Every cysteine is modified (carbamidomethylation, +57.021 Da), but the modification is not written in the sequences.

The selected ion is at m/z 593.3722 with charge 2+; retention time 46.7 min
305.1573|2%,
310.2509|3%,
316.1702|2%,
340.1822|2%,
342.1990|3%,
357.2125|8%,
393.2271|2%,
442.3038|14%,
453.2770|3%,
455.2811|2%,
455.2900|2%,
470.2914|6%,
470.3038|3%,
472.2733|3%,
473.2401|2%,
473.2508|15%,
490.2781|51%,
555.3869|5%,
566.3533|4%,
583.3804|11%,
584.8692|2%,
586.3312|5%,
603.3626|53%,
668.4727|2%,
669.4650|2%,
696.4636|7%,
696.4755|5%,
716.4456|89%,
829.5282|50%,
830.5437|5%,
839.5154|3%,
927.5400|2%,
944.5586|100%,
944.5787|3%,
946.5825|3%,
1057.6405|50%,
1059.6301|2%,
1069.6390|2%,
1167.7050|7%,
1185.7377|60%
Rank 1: KLDIIIPAFR (firm)
Mods: none
Molecular formula: C57H96N14O13
Precursor error: +1.4 ppm
Explained intensity: 91%
Cleavages seen: 7 of 9
Precursor neutral mass: 1184.730 Da
Fragment assignments: 305.1573 y2-NH3, 340.1822 b3-NH3, 357.2125 b3, 393.2271 y3, 442.3038 a4, 453.2770 b4-NH3, 455.2900 internal-LDII, 470.2914 b4, 473.2508 y4-NH3, 490.2781 y4, 555.3869 a5, 566.3533 b5-NH3, 583.3804 b5, 586.3312 y5-NH3, 603.3626 y5, 668.4727 a6, 696.4636 b6, 716.4456 y6, 829.5282 y7, 927.5400 y8-NH3, 944.5586 y8, 1057.6405 y9, 1185.7377 prec

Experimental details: Derived from Chryseobacterium nematophagum. Digestion protease: trypsin. MS used: timsTOF HT.